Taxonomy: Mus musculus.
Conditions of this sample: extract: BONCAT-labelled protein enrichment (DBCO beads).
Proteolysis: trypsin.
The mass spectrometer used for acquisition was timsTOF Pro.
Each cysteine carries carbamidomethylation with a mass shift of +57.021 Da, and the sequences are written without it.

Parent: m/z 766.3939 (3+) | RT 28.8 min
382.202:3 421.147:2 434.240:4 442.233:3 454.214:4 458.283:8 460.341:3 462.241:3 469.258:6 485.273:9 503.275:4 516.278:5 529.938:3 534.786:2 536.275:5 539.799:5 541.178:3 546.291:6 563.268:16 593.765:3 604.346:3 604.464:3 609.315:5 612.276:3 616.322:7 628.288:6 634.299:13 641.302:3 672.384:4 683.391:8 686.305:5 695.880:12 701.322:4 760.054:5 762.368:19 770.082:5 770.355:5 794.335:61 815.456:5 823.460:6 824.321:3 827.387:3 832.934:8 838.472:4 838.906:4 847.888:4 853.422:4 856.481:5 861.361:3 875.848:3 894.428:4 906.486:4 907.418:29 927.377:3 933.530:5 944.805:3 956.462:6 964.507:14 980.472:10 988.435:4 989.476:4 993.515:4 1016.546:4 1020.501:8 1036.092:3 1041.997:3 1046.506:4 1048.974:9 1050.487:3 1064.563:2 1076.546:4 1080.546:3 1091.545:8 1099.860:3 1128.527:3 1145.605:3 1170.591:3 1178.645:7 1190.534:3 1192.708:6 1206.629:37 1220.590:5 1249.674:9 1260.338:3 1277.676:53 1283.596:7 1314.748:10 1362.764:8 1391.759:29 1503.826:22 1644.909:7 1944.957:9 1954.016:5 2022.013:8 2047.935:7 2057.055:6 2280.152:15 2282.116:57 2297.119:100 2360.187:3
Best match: KEGGLPEGPVLEALLCAETGEK (prob. 90%)
Modified residues: only the fixed ones
Monoisotopic mass: 2296.1621 Da
Precursor error: -1.0 ppm
Explained intensity: 36%
Bond coverage: 10 of 21
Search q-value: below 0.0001
Source protein: Zinc finger protein neuro-d4 (Dpf1, Q9QX66)
Protein positions: 107-128
Protein's organism: Mus musculus
Fragment assignments: 794.335 [y7], 1277.676 [b13], 1206.629 [b12], 907.418 [y8], 1503.826 [b15], 563.268 [y5], 964.507 [b10], 634.299 [y6], 695.880 [b14(2+)], 1249.674 [a13], 485.273 [b5], 1020.501 [y9], 2022.013 [b20], 1091.545 [y10], 1178.645 [a12], 1220.590 [y11], 454.214 [y8(2+)], 1076.546 [y21-NH3(2+)]